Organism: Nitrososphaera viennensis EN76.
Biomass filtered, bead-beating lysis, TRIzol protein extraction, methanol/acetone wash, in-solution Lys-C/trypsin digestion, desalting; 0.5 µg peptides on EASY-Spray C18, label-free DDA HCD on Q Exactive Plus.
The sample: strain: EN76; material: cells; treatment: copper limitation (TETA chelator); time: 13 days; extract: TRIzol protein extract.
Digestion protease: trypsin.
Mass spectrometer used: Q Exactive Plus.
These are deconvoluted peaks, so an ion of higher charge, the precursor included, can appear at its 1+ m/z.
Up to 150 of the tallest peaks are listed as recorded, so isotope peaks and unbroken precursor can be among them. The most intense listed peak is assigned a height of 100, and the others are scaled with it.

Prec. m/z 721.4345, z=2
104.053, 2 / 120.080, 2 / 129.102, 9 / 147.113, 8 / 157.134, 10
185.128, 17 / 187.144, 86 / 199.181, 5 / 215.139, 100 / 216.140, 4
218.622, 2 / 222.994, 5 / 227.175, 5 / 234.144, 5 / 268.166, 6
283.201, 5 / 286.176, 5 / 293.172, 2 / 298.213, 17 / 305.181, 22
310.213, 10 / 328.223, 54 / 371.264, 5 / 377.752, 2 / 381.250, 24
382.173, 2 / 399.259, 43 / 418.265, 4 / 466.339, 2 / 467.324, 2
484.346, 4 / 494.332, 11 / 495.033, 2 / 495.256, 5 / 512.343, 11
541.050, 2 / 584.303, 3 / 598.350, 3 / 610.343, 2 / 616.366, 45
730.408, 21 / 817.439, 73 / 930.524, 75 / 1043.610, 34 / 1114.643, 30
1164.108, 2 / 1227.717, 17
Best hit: TLLALLSNPTIASK (confidence 99%)
PTMs: none
Elemental formula: C65H116N16O20
Source protein: Phosphoribosylformylglycinamidine synthase subunit PurL (purL, A0A060HNR8)
Protein's organism: Nitrososphaera viennensis
Measured neutral mass: 1440.854 Da
Order not shown by the fragments: T1-L2, P9-T10
Annotated peaks: 129.10 = y1-H2O | 147.11 = y1 | 157.13 = LA-CO internal | 185.13 = LA internal | 187.14 = a2 | 199.18 = LL-CO internal | 215.14 = b2 | 216.14 = b2+i | 227.18 = LL internal | 234.14 = y2 | 268.17 = TIA-H2O internal | 286.18 = TIA internal | 298.21 = LLA internal | 305.18 = y3 | 310.21 = b3-H2O | 328.22 = b3 | 371.26 = a4 | 381.25 = b4-H2O | 399.26 = b4 | 418.27 = y4 | 484.35 = a5 | 494.33 = b5-H2O | 512.34 = b5 | 598.35 = y6-H2O | 616.37 = y6 | 730.41 = y7 | 817.44 = y8 | 930.52 = y9 | 1043.61 = y10 | 1114.64 = y11